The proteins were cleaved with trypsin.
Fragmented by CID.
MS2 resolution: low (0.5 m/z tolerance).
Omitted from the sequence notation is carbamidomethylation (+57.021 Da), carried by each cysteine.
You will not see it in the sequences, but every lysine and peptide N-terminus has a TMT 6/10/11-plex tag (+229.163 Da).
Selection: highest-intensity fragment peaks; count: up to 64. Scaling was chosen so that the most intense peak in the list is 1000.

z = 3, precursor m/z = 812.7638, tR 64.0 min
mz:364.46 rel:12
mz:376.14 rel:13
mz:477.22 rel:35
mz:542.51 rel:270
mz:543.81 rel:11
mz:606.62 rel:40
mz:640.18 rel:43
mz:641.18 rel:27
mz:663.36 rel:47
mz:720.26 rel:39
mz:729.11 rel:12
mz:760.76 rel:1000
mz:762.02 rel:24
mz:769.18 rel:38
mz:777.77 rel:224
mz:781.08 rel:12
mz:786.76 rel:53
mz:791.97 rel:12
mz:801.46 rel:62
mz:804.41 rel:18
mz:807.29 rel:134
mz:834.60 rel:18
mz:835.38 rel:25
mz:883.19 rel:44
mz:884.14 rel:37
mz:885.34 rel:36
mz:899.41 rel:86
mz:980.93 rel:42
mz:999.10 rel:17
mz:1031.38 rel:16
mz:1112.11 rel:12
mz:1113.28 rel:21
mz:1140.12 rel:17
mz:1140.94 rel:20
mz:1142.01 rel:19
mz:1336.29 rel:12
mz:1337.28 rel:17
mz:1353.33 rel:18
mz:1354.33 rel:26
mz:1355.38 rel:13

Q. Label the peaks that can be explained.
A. 477.22 (y2); 640.18 (y3); 769.18 (y4); 883.19 (y5); 542.51 (b8^2); 606.62 (b9^2); 720.26 (b11^2); 777.77 (b12^2); 899.41 (b14^2)

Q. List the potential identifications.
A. RVIESGPDQLNDNEYTK (99%)

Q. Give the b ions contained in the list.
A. b8, b9, b11, b12 and b14.